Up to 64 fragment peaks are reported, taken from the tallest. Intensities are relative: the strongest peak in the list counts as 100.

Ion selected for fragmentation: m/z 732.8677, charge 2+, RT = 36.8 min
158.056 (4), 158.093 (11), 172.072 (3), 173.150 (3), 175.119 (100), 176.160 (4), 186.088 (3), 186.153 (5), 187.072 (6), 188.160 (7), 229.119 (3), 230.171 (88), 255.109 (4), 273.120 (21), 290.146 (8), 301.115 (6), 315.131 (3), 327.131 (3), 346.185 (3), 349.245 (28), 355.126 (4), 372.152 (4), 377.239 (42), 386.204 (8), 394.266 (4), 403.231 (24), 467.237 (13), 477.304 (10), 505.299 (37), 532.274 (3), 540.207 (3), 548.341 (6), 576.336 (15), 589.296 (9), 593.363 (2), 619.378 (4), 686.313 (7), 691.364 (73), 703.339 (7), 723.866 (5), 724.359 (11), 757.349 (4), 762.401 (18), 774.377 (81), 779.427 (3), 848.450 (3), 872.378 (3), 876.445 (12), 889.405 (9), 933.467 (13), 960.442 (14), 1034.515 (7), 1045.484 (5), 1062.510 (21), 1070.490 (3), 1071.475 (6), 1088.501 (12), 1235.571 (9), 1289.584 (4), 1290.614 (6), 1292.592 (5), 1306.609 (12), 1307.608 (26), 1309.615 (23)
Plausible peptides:
#1 [TMT6plex]-FQADANGEIDR, confident, 99%
Modified residues: a TMT 6/10/11-plex tag on the N-terminus; Molecular formula: C59[13C]4H98N17[15N]O22; Theoretical neutral mass: 1463.7208 Da; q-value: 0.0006; Measured neutral mass: 1463.721 Da; Residues the ladder does not order: none
Fragment annotation: 175.119 [y1], 230.171 [cleaved tag], 774.377 [y7], 691.364 [b4], 377.239 [b1], 505.299 [b2], 349.245 [a1], 403.231 [y3], 273.120 [y2-NH3], 1062.510 [b8], 762.401 [b5], 576.336 [b3], 960.442 [y9], 933.467 [b7], 1088.501 [y10], 876.445 [b6], 158.093 [y1-NH3], 724.359 [precursor-NH3^2], 477.304 [a2], 889.405 [y8], 589.296 [y5], 386.204 [y3-NH3], 290.146 [y2], 686.313 [y6-NH3], 1034.515 [a8], 703.339 [y6], 548.341 [a3], 1290.614 [b10], 187.072 [internal AD], 301.115 [internal DAN], 1071.475 [y10-NH3], 1045.484 [b8-NH3], 723.866 [precursor-H2O^2], 372.152 [internal ADAN], 757.349 [y7-NH3], 229.119 [internal ID], 1070.490 [y10-H2O], 532.274 [y4], 315.131 [internal QAD], 172.072 [internal NG], 186.088 [internal AN], 872.378 [y8-NH3], 848.450 [a6]

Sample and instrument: organism=Drosophila melanogaster. Sample conditions: run type: fraction series; strain: w1118; material: thorax (skeletal muscle), male; mixed conditions: age 1 week and 8 weeks; fraction: 7. Protease used: trypsin. Note that the data were acquired on Orbitrap Fusion with HCD fragmentation.